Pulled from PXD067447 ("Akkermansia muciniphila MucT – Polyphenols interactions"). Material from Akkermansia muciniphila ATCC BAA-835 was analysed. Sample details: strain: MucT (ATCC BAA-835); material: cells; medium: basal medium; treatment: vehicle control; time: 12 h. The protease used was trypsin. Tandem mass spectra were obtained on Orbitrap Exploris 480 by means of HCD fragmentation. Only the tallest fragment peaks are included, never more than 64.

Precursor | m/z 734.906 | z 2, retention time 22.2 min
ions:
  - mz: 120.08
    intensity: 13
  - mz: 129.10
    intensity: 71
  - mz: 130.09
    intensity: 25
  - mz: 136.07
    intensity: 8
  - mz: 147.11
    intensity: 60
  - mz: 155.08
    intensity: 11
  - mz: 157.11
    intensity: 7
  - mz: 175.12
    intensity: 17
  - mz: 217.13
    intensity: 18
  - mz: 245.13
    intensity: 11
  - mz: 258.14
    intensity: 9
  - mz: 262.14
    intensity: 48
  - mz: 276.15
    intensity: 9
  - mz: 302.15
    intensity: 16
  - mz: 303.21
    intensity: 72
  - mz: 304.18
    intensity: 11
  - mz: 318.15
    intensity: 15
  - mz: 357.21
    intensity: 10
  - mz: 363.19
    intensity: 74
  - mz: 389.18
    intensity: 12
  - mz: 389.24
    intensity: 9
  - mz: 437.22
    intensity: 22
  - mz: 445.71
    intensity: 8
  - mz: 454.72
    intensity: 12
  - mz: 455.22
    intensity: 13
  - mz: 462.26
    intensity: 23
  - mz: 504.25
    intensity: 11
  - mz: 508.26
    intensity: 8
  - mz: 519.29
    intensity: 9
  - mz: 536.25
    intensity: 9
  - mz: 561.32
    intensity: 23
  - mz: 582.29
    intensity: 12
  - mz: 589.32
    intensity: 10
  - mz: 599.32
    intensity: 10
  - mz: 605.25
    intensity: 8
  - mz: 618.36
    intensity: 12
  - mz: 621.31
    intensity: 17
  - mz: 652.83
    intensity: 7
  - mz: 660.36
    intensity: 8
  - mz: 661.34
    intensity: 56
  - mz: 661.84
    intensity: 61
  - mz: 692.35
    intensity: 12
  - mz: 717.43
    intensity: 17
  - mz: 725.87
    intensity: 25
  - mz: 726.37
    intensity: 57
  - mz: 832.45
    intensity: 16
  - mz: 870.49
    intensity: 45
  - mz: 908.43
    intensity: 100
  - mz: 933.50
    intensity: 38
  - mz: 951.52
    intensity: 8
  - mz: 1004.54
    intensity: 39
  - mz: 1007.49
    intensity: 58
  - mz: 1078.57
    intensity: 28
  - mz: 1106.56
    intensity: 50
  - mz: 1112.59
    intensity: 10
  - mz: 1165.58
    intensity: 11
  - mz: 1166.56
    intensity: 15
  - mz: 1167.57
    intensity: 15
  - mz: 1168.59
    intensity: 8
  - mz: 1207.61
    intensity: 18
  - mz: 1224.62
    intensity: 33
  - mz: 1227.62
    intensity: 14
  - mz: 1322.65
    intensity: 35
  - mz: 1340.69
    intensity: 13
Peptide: KLDNQPLAAELEK
Chance of being right: 0.99
Modified residues: none | Elemental formula: C64H109N17O22 | Calculated mass: 1467.7933 Da | Bond coverage: 10 of 12 | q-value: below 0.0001 | Protein: TPR repeat-containing protein (Amuc_0316, B2UMV2) | Protein positions: 165-177 | Residues whose order the peaks leave open: N4-Q5, P6-L7
Interpreted peaks:
129.10	y1-18
130.09	y1-17
147.11	y1
258.14	y2-18
276.15	y2
357.21	b3
389.24	y3
582.29	b5-17
589.32	y5
599.32	b5
660.36	y6
661.84	b12^2
870.49	y8
933.50	b9-18
951.52	b9
1112.59	y10
1227.62	y11
1340.69	y12
Probably mixed in: RFPGYATDVVTDK, 2+, precursor 734.87. Ions: y2 262.14, b2 304.18, y3 363.19, y4 462.26, y5 561.32, b5 621.31, b6 692.35, b8 908.43, b9 1007.49, b10 1106.56, y11 1165.58, b11 1207.61